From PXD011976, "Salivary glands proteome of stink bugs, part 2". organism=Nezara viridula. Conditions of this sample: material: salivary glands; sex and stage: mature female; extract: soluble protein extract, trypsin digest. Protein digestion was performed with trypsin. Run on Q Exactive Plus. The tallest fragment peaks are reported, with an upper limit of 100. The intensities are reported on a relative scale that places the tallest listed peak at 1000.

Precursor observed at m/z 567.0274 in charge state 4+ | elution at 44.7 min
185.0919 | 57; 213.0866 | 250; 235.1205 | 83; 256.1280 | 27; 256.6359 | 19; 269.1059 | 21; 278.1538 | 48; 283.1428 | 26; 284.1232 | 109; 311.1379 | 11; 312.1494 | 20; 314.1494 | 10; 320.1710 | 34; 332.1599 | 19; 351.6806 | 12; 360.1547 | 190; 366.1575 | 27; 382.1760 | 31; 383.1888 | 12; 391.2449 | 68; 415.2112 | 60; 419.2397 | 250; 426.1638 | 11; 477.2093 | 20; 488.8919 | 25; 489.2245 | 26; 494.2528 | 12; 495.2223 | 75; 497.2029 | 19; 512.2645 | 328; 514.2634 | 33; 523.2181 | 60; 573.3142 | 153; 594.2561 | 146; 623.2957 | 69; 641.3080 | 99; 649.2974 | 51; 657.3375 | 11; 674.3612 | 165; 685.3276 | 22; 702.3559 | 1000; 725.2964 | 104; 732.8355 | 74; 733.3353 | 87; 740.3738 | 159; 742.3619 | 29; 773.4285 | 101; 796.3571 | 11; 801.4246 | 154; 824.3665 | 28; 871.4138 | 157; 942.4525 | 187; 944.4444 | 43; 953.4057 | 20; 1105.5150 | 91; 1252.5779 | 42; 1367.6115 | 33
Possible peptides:
1. RYVPGEVPDFYAMVEPHMK: 99%
Modified residues: none
Calculated monoisotopic mass: 2264.0758 Da
Matched intensity: 92%
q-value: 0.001
Precursor neutral mass: 2264.080 Da
Cleavage: one end was not made by the enzyme
Residues the ladder does not order: R1-Y2, P4-G5, M18-K19
Marked peaks:
- internal-PD-CO, 185.09
- internal-PD, 213.09
- internal-PH, 235.12
- y4++, 256.64
- internal-HM, 269.11
- y2+, 278.15
- internal-FY-CO, 283.14
- internal-PGE, 284.12
- internal-FY, 311.14
- y5-H2O++, 312.15
- b2+, 320.17
- b6++, 351.68
- internal-PDF, 360.15
- internal-PHM, 366.16
- internal-FYA, 382.18
- a3+, 391.24
- y3+, 415.21
- b3+, 419.24
- internal-DFY, 426.16
- y12+++, 488.89
- y12+++ isotope, 489.22
- y4-H2O+, 494.25
- internal-DFYA, 497.20
- y4+, 512.26
- internal-PDFY, 523.22
- b5+, 573.31
- internal-PDFYA, 594.26
- y5-H2O+, 623.30
- y5+, 641.31
- a6+, 674.36
- b6-NH3+, 685.33
- b6+, 702.36
- internal-PDFYAM, 725.30
- y12++, 732.84
- y12++ isotope, 733.34
- y6+, 740.37
- a7+, 773.43
- b7+, 801.42
- y7+, 871.41
- y8+, 942.45
- y9+, 1105.52
- y10+, 1252.58
- y11+, 1367.61